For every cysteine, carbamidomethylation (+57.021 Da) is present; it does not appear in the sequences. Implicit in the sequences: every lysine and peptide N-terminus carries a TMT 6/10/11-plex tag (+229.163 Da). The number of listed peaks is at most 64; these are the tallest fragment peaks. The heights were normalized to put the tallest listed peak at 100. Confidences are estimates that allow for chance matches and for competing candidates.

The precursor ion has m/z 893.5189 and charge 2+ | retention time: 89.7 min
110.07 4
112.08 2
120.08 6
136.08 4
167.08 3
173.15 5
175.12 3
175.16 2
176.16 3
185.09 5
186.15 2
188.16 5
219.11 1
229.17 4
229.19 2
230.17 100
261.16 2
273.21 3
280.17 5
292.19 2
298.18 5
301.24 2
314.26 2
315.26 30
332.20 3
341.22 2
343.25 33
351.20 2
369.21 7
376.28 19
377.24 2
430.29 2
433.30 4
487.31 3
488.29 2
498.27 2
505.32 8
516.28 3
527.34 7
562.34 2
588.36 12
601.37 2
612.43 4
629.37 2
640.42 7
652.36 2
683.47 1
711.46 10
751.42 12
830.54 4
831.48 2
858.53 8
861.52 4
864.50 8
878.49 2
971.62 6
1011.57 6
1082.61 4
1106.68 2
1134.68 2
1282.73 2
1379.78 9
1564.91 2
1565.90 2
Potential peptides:
#1 LPSLAFLYM[Oxidation]EK | almost certain, 99%
Mods: oxidation on M9
Molecular formula: C79[13C]8H138N14[15N]2O21S
Calculated mass: 1785.0152 Da
Precursor mass error: +4.5 ppm
Explained intensity: 82%
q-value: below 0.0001
Species: Mus musculus
Identified fragments:
110.07 4 none
112.08 2 none
120.08 6 imm. F
136.08 4 imm. Y
167.08 3 none
173.15 5 none
175.12 3 none
175.16 2 none
176.16 3 none
185.09 5 none
186.15 2 none
188.16 5 none
219.11 1 none
229.17 4 none
229.19 2 none
230.17 100 whole tag
261.16 2 none
273.21 3 none
280.17 5 PSL-H2O internal
292.19 2 none
298.18 5 PSL internal
301.24 2 none
314.26 2 none
315.26 30 a1
332.20 3 LAF internal
341.22 2 none
343.25 33 b1
351.20 2 none
369.21 7 PSLA internal
376.28 19 y1
377.24 2 none
430.29 2 none
433.30 4 none
487.31 3 y2-H2O
488.29 2 y2-NH3
498.27 2 none
505.32 8 y2
516.28 3 PSLAF internal
527.34 7 b3
562.34 2 none
588.36 12 y3-CH4SO
601.37 2 none
612.43 4 a4
629.37 2 PSLAFL internal
640.42 7 b4
652.36 2 y3
683.47 1 a5
711.46 10 b5
751.42 12 y4-CH4SO
830.54 4 a6
831.48 2 none
858.53 8 b6
861.52 4 p-CH4SO^2
864.50 8 y5-CH4SO
878.49 2 none
971.62 6 b7
1011.57 6 y6-CH4SO
1082.61 4 y7-CH4SO
1106.68 2 a8
1134.68 2 b8
1282.73 2 y9-CH4SO
1379.78 9 y10-CH4SO
1564.91 2 none
1565.90 2 none

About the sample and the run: The sample derives from Mus musculus. Conditions of this sample: material: skeletal muscle. Proteolytic enzyme: trypsin. Instrument: Q Exactive HF.